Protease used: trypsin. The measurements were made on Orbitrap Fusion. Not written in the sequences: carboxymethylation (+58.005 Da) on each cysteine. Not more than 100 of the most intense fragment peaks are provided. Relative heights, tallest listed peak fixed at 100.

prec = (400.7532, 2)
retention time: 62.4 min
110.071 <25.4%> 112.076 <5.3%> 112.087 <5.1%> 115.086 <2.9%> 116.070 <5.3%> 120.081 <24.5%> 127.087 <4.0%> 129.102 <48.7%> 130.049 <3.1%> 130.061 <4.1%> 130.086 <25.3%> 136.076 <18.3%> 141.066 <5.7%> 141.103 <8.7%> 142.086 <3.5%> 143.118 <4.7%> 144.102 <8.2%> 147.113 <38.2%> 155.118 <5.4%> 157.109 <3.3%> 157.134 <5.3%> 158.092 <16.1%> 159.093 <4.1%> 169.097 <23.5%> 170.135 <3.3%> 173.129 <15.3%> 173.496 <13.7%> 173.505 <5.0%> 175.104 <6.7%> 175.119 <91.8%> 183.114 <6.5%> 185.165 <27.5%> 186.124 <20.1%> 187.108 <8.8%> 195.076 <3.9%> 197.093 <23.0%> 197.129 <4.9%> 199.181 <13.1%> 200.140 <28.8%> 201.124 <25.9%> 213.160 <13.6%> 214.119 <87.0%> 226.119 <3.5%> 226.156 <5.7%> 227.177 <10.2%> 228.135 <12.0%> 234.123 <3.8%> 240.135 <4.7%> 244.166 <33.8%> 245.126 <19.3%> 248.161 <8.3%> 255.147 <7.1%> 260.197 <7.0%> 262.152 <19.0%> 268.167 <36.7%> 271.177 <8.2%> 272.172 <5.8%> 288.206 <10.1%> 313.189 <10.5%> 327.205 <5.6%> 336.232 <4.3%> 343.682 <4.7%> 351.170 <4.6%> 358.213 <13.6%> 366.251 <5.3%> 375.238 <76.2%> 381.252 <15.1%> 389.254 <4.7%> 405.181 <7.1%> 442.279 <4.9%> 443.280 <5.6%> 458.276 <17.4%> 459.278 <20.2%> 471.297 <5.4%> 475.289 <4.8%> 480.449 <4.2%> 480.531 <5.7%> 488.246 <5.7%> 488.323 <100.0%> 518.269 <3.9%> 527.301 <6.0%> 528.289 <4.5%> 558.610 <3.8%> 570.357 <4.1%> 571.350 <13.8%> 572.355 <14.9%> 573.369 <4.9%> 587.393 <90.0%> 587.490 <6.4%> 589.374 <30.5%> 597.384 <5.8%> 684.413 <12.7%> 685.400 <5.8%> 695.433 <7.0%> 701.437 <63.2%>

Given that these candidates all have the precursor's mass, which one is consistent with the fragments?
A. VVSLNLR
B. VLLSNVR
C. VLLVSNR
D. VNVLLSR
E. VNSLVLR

D fits best. The matched b and y ions number 3 for A, 3 for B, 3 for C, 8 for D and 5 for E.

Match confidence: very strong
Interpreted peaks:
488.323 → y4+
175.119 → y1+
587.393 → y5+
214.119 → b2+
375.238 → y3+
701.437 → y6+
185.165 → internal VL-CO
201.124 → internal LS
197.093 → b2-NH3+
186.124 → a2+
245.126 → y2-NH3+
262.152 → y2+
158.092 → y1-NH3+
173.129 → internal LS-CO
213.160 → internal VL
358.213 → y3-NH3+
199.181 → internal LL-CO
684.413 → y6-NH3+
313.189 → b3+
227.177 → internal LL
183.114 → internal LS-H2O
327.205 → internal NVL
471.297 → y4-NH3+
112.087 → Imm-R-NH3
570.357 → y5-NH3+
157.109 → y1-H2O+